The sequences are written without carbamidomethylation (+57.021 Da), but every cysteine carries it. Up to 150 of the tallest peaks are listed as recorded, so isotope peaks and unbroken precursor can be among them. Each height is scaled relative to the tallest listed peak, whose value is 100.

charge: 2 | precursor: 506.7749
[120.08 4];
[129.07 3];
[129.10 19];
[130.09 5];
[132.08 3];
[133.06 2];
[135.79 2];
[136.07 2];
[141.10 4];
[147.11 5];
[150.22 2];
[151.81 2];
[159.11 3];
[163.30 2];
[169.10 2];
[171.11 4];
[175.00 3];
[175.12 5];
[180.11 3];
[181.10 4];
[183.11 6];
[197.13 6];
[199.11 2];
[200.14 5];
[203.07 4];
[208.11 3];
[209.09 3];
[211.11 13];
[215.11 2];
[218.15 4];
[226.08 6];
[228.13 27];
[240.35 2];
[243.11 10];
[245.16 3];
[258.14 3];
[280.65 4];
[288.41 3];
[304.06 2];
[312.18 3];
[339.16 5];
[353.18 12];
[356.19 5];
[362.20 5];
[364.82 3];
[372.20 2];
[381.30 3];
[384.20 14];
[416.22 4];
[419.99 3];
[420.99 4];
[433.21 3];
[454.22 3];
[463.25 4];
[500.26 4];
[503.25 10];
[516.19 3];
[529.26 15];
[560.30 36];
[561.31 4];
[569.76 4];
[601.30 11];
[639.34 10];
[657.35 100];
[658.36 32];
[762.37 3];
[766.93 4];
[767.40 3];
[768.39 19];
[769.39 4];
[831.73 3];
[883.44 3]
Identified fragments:
- 147.11: y_1 +K
- 218.15: y_2 +A
- 362.20: y_4 +GS
- 463.25: y_5 +T
- 560.30: y_6 +P
- 280.65: y_6^2+
- 657.35: y_7 +P
- 228.13: b_2 +IN
- 356.19: b_3 +Q
- 129.10: y_1-18
- 130.09: y_1-17
- 639.34: y_7-18
- 767.40: y_8-18
- 768.39: y_8-17
- 384.20: y_8-18^2+
- 211.11: b_2-17
- 339.16: b_3-17
- 200.14: a_2
- 171.11: internal-PT-28
- 181.10: internal-PT-18
- 199.11: internal-PT
- 215.11: internal-NQ-28
- 243.11: internal-NQ
- 353.18: internal-PPTG
- 561.31: y_6 isotope
- 658.36: y_7 isotope
- 769.39: y_8-17 isotope
Candidate peptides:
#1 INQPPTGSAK, 99%
Calculated mass: 1011.5349 Da | Precursor mass error: +0.3 ppm | Bond coverage: 7 of 9 | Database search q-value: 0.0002 | Protein match: Activator of C kinase protein 1 (ACK1, Q07622) | Location: 207-216 | Observed mass: 1011.535 Da

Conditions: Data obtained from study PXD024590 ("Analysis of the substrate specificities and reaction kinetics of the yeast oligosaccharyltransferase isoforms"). Sample source (organism): Saccharomyces cerevisiae. Recorded for this sample: strain: BY4742 derivative; material: purified oligosaccharyltransferase complex; genotype: OST3 complex only (ost6 deletion, OST3 overexpression, OST4-1D4 tag); extract: tryptic peptides, EndoH deglycosylated. Digestion: trypsin. Spectra were recorded on Q Exactive using HCD fragmentation.